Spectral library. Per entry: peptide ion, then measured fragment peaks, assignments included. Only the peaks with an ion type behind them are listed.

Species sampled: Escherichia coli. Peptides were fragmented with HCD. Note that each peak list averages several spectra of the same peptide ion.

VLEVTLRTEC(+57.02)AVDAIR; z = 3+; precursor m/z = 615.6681
185.16 ... 1000 a2
816.92 ... 668 y14^2
213.16 ... 485 b2
359.24 ... 434 y3
175.12 ... 372 y1
752.40 ... 323 y13^2
702.87 ... 250 y12^2
342.20 ... 156 b3
873.46 ... 130 y15^2
215.14 ... 120 int(TL)
243.13 ... 113 int(LE)
201.12 ... 109 int(VT)
474.27 ... 101 y4
807.92 ... 90 y14-H2O^2
804.40 ... 78 y7
652.34 ... 74 y11^2
1034.49 ... 70 y9
187.14 ... 68 int(TL-CO)
173.13 ... 65 int(VT-CO)
183.11 ... 64 int(VT-H2O)
158.09 ... 51 y1-NH3
288.20 ... 50 y2
229.12 ... 46 int(EV)
197.13 ... 42 int(TL-H2O)
Conf.: high, 99%

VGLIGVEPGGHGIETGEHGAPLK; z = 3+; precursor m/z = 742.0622
357.25 ... 1000 y3
110.07 ... 964 Imm-H
270.18 ... 893 b3
129.10 ... 890 a2
778.89 ... 821 y16^2
147.11 ... 631 y1
157.10 ... 618 b2
1208.63 ... 379 y12
226.12 ... 371 int(GAP)
130.09 ... 355 y1-NH3
485.31 ... 337 y5
1151.61 ... 283 y11
286.14 ... 264 int(GVE)
834.41 ... 263 y17-H2O^2
260.20 ... 230 y2
344.18 ... 217 int(IET)
622.37 ... 217 y6
102.06 ... 209 Imm-E
406.19 ... 188 int(PGGHG)
428.29 ... 187 y4
341.22 ... 185 int(GLIG)
212.10 ... 178 int(PGG)
921.46 ... 176 y19^2
Conf.: high, 99%